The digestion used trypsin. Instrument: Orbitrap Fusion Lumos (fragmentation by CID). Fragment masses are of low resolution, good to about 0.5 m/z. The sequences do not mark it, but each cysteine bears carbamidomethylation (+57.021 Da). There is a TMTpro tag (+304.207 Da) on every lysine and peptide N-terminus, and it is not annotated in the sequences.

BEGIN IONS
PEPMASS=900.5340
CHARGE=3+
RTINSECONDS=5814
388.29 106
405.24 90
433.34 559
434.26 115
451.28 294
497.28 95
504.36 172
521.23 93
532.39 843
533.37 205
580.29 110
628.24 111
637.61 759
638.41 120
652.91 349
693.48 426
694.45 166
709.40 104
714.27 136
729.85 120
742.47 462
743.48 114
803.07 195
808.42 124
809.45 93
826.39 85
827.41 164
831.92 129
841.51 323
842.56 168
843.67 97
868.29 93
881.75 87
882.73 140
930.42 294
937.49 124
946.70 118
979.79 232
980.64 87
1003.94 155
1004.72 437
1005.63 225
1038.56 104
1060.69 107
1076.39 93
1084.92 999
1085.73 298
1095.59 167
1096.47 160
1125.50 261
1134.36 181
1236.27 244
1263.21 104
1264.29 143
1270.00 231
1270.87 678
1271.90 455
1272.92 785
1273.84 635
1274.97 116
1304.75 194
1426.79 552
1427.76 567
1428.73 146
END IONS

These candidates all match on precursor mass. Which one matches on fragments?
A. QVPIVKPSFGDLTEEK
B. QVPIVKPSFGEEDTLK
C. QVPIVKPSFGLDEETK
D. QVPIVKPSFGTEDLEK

Option D, QVPIVKPSFGTEDLEK. b and y ions with a match: 23 for A, 19 for B, 20 for C and 27 for D.

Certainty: 0.99
Peak labels: 1084.92 is y14++ | 532.39 is b2 | 637.61 is b6++ | 1427.76 is y10 13C | 433.34 is b1 or y1-H2O | 1426.79 is y10 | 742.47 is b4 | 693.48 is y3 | 841.51 is b5 | 451.28 is y1 | 979.79 is y12++ | 533.37 is b2 13C | 803.07 is b9++ | 1134.36 is y15++ | 504.36 is a2 | 842.56 is b5 13C | 1095.59 is y7 | 694.45 is y3 13C | 937.49 is y5 | 808.42 is y4 | 946.70 is b12++ | 743.48 is b4 13C | 580.29 is y2 | 1060.69 is b14++ | 1038.56 is y6 | 405.24 is a1